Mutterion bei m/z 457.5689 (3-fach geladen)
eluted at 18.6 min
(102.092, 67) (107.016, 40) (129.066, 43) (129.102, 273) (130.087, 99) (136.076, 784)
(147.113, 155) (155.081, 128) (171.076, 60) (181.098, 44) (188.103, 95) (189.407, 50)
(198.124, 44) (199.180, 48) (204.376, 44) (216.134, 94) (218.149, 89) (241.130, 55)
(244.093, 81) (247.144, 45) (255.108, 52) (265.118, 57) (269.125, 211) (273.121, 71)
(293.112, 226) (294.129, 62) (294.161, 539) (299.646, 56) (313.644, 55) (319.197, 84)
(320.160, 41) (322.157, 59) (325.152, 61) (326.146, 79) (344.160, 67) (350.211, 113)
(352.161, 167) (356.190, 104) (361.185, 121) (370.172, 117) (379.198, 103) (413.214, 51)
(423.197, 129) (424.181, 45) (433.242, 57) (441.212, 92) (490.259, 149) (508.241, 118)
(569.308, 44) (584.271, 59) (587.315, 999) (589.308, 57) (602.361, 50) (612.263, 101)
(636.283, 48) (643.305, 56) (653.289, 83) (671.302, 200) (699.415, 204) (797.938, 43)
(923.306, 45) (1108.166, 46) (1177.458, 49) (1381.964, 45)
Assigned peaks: 147.113: y1 +K, 218.149: y2 +A, 319.197: y3 +T, 433.242: y4 +N, 490.259: y5 +G, 587.315: y6 +P, 294.161: y6++, 216.134: b2 +SK, 379.198: b3 +Y, 508.241: b4 +E, 671.302: b5 +Y, 129.102: y1-H2O, 130.087: y1-NH3, 569.308: y6-H2O, 198.124: b2-H2O, 361.185: b3-H2O, 181.098: b3-H2O++, 653.289: b5-H2O, 643.305: a5, 155.081: internal-PG, 255.108: internal-GNT-H2O, 265.118: internal-YE-CO, 269.125: internal-PGN, 273.121: internal-GNT, 293.112: internal-YE, 370.172: internal-PGNT, 441.212: internal-PGNTA, 584.271: internal-KYEY, 136.076: Y immonium
Call: SKYEYLPGNTAK
Conf.: very high, 99%
Mods: none; Chemical formula: C62H95N15O20; Monoisotopic mass: 1369.6878 Da; Explained intensity: 68%; From protein: Complement C4 (LOC106573398, A0ABM3EVL7); Location: 558-569; Organism: Salmo salar; Residues whose order the peaks leave open: S1-K2

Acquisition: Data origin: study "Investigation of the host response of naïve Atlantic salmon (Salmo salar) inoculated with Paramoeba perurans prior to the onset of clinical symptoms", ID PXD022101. The sample was prepared from Salmo salar. Experimental condition: material: blood serum. Peptides were generated by digestion with trypsin. Fragmentation by HCD; spectra measured on Q Exactive.